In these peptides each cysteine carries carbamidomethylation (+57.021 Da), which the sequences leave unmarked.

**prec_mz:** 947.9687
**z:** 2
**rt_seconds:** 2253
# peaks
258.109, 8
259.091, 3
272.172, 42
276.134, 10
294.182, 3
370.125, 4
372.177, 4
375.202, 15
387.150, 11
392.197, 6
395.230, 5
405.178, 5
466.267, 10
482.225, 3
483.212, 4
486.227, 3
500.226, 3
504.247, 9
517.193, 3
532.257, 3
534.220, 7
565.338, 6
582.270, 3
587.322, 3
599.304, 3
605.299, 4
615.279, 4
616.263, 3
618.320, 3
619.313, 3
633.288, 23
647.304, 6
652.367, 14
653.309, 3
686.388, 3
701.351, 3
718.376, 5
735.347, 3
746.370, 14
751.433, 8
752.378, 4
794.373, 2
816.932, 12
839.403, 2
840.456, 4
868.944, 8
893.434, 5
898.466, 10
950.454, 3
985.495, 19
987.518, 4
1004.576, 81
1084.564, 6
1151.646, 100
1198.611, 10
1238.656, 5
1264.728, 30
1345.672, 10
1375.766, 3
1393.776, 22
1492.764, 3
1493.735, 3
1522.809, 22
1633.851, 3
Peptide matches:
1. SAPFFFNVSPDVLSDPR (prob. 99%)
Modified residues: none
Chemical formula: C88H127N21O26
Share of listed intensity explained: 19%
Bond coverage: 10 of 16
Ion assignments: 272.172 (y2), 587.322 (y5), 686.388 (y6), 898.466 (y8), 985.495 (y9), 1084.564 (y10), 1198.611 (y11), 1345.672 (y12), 1492.764 (y13), 868.944 (y15++), 532.257 (b5-H2O), 893.434 (b8-NH3)

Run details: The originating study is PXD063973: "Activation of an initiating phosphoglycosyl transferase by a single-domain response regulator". In terms of species, the sample is from Myxococcus xanthus DK 1622. The sample: strain: DK1622 background; material: cells. Peptides were generated by digestion with trypsin. Note that the data were acquired on Orbitrap Exploris 480 with HCD fragmentation.